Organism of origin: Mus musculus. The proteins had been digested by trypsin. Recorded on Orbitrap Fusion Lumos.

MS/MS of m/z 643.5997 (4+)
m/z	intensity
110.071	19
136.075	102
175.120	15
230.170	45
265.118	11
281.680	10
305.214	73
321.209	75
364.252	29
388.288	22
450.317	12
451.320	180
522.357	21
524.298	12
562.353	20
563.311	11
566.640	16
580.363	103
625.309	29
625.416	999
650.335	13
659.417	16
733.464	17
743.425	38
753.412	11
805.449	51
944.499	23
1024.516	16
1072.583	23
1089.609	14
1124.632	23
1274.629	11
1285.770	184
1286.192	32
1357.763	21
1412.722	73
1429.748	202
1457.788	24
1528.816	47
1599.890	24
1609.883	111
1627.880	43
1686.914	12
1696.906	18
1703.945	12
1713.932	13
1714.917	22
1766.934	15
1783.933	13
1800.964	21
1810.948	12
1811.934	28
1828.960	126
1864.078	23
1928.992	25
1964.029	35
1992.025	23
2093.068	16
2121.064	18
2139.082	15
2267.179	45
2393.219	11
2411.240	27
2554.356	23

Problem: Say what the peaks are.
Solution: 451.320 y1 +K(+304.21); 580.363 y2 +E; 743.425 y3 +Y; 944.499 y5 +SN; 1766.934 y12; 805.449 b4; 1089.609 b6 +QR; 1429.748 b9 +PQD; 1528.816 b10 +V; 1627.880 b11 +V; 1714.917 b12 +S; 1828.960 b13 +N; 1992.025 b14 +Y; 2121.064 b15 +E; 562.353 y2-H2O; 1124.632 y7-H2O; 563.311 y7-NH3++; 2093.068 y15-H2O; 1072.583 b6-NH3; 1412.722 b9-NH3; 1609.883 b11-H2O; 1696.906 b12-H2O; 1810.948 b13-H2O; 1811.934 b13-NH3; 1599.890 a11; 1686.914 a12; 1800.964 a13; 1964.029 a14; 1286.192 precursor++; 136.075 imm. Y; 305.214 whole tag

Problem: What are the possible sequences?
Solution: (+304.21)-RTQDQRPQDVVSNYEK(+304.21)
Confidence: 99%

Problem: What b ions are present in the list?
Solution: b4, b6, b9, b10, b11, b12, b13, b14 and b15.